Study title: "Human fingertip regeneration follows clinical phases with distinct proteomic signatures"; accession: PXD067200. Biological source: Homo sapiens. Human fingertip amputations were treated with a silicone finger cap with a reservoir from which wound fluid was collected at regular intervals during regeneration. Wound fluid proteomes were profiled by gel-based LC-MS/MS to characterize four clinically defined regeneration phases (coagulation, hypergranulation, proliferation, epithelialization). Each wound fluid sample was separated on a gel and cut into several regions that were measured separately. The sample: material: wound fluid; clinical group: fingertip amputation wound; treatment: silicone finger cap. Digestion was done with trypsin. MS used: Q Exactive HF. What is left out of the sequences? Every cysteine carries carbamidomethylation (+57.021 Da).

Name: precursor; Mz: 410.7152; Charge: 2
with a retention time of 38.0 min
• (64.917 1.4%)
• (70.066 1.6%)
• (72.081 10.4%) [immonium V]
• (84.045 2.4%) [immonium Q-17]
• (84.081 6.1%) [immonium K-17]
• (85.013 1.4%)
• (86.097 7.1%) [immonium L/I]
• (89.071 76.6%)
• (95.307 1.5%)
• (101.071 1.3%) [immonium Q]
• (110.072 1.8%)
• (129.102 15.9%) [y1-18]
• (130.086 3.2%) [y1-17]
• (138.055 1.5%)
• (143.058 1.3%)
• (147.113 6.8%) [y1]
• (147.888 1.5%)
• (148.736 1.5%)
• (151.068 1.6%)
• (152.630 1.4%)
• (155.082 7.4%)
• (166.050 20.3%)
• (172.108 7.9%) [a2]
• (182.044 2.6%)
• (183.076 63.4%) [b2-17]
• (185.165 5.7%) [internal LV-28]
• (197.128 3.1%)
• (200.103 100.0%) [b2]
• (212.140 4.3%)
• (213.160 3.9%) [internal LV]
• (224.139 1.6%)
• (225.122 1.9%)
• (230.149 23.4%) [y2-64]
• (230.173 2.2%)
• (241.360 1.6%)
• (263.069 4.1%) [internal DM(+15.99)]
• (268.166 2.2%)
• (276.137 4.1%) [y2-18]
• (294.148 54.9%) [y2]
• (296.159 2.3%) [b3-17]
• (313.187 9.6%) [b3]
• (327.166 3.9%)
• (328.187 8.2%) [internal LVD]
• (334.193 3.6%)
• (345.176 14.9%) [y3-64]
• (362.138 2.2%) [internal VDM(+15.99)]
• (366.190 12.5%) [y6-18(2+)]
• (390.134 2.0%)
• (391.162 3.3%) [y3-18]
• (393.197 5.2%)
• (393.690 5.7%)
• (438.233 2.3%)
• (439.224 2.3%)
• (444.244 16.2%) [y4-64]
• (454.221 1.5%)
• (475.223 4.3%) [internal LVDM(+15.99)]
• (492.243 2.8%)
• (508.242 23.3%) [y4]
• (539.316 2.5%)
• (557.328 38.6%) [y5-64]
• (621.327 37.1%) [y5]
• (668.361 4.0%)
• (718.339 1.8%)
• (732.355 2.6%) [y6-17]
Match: AQLVDM(+15.99)K (confidence 0.95)
Theoretical neutral mass: 819.4160 Da | Error: -0.2 ppm | Share of listed intensity explained: 74% | Backbone bonds with an ion: 4 of 6 | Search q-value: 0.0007 | From protein: Fibrinogen alpha chain (FGA, P02671) | Position in protein: 161-167